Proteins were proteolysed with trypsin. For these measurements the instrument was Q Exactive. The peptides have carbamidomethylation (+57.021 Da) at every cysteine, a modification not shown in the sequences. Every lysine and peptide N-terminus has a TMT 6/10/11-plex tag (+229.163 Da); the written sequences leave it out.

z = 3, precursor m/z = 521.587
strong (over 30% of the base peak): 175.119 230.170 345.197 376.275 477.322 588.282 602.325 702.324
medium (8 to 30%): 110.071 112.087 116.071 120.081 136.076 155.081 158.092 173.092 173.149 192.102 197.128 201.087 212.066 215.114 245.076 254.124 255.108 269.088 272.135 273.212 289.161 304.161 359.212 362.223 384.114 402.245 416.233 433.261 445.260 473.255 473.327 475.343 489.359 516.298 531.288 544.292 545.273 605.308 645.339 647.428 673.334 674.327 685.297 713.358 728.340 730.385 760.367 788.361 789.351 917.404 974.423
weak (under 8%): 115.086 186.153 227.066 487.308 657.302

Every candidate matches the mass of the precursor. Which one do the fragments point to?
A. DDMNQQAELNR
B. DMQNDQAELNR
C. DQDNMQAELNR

C (DQDNMQAELNR).

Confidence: 99%
Fragment ions: 175.119 (y1); 289.161 (y2); 402.245 (y3); 531.288 (y4); 602.325 (y5); 730.385 (y6); 345.197 (b1); 473.255 (b2); 588.282 (b3); 702.324 (b4); 158.092 (y1-NH3); 272.135 (y2-NH3); 713.358 (y6-NH3); 685.297 (b4-NH3); 445.260 (a2); 674.327 (a4); 112.087 (imm. R-NH3); 230.170 (intact tag)